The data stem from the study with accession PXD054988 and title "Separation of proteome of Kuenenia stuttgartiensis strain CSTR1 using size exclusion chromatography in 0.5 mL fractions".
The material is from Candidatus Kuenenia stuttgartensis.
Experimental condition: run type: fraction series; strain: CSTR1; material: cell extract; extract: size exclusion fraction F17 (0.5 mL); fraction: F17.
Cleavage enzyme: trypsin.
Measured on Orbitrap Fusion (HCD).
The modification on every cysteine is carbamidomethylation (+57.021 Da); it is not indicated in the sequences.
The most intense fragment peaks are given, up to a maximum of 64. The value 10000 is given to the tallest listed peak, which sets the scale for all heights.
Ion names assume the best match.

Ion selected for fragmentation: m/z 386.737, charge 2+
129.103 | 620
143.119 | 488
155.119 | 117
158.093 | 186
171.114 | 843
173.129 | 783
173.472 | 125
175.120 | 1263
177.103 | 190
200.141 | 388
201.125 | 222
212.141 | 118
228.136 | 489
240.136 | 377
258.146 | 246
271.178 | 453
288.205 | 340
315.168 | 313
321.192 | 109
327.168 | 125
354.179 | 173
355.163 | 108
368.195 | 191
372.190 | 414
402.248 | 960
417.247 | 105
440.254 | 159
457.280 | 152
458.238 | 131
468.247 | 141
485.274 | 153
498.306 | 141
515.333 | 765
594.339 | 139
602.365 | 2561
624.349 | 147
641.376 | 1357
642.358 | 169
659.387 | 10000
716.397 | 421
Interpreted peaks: 175.12 y1 | 288.21 y2 | 402.25 y3 | 515.33 y4 | 602.37 y5 | 659.39 y6 | 171.11 b2 | 258.15 b3 | 485.27 b5 | 158.09 y1-NH3 | 271.18 y2-NH3 | 498.31 y4-NH3 | 641.38 y6-H2O | 642.36 y6-NH3 | 321.19 y6-H2O++ | 240.14 b3-H2O | 468.25 b5-NH3 | 143.12 a2 | 457.28 a5 | 173.13 int SL-CO | 200.14 int LN-CO | 201.13 int SL | 228.14 int LN | 315.17 int SLN | 372.19 int GSLN
Candidate peptides: {"IGSLNIR": "99%"}
Modifications: none | Calculated mass: 771.4603 Da | Explained intensity: 89% | Bond coverage: 6 of 6 | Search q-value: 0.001 | Precursor neutral mass: 771.459 Da | Stretches of unproven order: none